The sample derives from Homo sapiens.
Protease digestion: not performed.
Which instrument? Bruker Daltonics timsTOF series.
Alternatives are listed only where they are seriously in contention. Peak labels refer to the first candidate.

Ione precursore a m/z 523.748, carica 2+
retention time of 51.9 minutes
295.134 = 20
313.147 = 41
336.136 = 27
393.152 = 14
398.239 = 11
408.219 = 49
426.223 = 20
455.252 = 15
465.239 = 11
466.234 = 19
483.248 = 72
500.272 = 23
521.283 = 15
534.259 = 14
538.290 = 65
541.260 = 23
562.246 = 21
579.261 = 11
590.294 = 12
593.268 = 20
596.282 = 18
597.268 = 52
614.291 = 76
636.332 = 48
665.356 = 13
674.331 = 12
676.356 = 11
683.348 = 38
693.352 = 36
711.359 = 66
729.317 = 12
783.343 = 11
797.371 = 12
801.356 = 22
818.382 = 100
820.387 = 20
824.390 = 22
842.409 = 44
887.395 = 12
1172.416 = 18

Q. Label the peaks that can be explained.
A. y2 +MW (336.136), y3 +G (393.152), y5 +SI (593.268), y7 +PQ (818.382), b5 (541.260), b7 +IG (711.359), b8 +M (842.409), y7-NH3 (801.356), b6-H2O (636.332), b7-H2O (693.352), b8-H2O (824.390), internal PQS-H2O (295.134), internal PQS (313.147), internal PQSIG (483.248), internal PQSIGM (614.291)

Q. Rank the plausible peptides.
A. {"DLPQSIGMW": "99%"}

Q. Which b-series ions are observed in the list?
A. b5, b7 and b8.

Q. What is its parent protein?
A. Tudor domain-containing protein 7 (TDRD7, Q8NHU6), residues 775 to 783.

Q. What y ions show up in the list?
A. y2, y3, y5 and y7.